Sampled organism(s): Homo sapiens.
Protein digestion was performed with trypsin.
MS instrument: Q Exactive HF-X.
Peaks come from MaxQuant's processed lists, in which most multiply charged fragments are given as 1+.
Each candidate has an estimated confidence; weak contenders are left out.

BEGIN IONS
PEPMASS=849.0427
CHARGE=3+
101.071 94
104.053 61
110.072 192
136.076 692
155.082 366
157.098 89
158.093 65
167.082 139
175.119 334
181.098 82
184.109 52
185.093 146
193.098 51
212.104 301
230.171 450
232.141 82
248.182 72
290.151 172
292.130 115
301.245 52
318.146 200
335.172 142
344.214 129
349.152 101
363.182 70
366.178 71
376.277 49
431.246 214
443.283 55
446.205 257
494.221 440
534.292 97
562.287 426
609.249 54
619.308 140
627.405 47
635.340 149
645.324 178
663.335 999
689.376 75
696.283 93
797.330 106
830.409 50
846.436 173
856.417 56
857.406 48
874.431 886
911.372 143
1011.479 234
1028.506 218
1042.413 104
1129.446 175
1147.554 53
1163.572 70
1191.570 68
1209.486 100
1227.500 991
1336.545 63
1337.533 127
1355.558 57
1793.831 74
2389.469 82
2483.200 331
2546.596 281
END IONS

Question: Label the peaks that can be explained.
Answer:
175.12,y1 +R
232.14,y2 +G
363.18,y3 +M
494.22,y4 +M
609.25,y5 +D
696.28,y6 +S
797.33,y7 +T
911.37,y8 +N
1042.41,y9 +M
1129.45,y10 +S
344.21,b1 +[TMT6plex]-N
431.25,b2 +S
562.29,b3 +M
663.34,b4 +T
874.43,b6 +PN
1028.51,b8 +PG
1191.57,b9 +Y
158.09,y1-NH3
1336.55,y12-H2O
1337.53,y12-NH3
645.32,b4-H2O
856.42,b6-H2O
857.41,b6-NH3
1011.48,b8-NH3
534.29,a3
635.34,a4
846.44,a6
1163.57,a9
155.08,internal-PG
157.10,internal-PS-CO
167.08,internal-PS-H2O
184.11,internal-PN-CO
185.09,internal-PS
212.10,internal-PN
292.13,internal-YQ
318.15,internal-PGY
349.15,internal-GYQ
366.18,internal-PNPG
446.21,internal-PGYQ
101.07,Imm-Q
104.05,Imm-M
136.08,Imm-Y
230.17,tag ion

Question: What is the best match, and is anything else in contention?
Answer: [TMT6plex]-NSMTPNPGYQPSMNTSDMMGR
Match confidence: 0.99
Not ruled out: none found

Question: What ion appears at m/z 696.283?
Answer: The peak at m/z 696.283 is the ion y6, which here means the last 6 residues (SDMMGR), charge 1+.

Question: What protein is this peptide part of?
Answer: AT-rich interactive domain-containing protein 1A (ARID1A, O14497), residues 1203 to 1223.